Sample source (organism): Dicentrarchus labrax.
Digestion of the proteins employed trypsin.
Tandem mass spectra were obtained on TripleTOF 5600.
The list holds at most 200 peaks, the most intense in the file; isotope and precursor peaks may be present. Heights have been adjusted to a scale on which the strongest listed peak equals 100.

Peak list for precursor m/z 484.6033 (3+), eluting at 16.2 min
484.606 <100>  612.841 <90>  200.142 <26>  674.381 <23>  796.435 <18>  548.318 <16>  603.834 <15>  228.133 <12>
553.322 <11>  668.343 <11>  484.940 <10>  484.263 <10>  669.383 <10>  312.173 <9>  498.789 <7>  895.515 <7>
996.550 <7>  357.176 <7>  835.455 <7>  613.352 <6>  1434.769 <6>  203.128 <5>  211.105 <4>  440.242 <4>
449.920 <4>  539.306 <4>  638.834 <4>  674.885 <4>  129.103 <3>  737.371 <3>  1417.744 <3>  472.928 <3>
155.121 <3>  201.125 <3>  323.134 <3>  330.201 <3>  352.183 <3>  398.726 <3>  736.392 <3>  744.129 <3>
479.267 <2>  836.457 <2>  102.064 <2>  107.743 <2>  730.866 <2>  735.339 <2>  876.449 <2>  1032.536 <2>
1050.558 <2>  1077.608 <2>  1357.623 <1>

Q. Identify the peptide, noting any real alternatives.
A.
#1 NLEVTVKDLQHR: 0.99

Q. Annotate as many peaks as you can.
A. 200.142 is a2; 201.125 is internal VT; 211.105 is b2-NH3; 228.133 is b2; 312.173 is y2; 357.176 is b3; 398.726 is y6++; 440.242 is y3; 484.606 is parent+++; 484.940 is parent+++ 13C; 498.789 is y8++; 539.306 is y9-H2O++; 548.318 is y9++; 553.322 is y4; 603.834 is y10-H2O++; 612.841 is y10++; 668.343 is y5; 669.383 is y11++; 796.435 is y6; 895.515 is y7; 996.550 is y8; 1077.608 is y9-H2O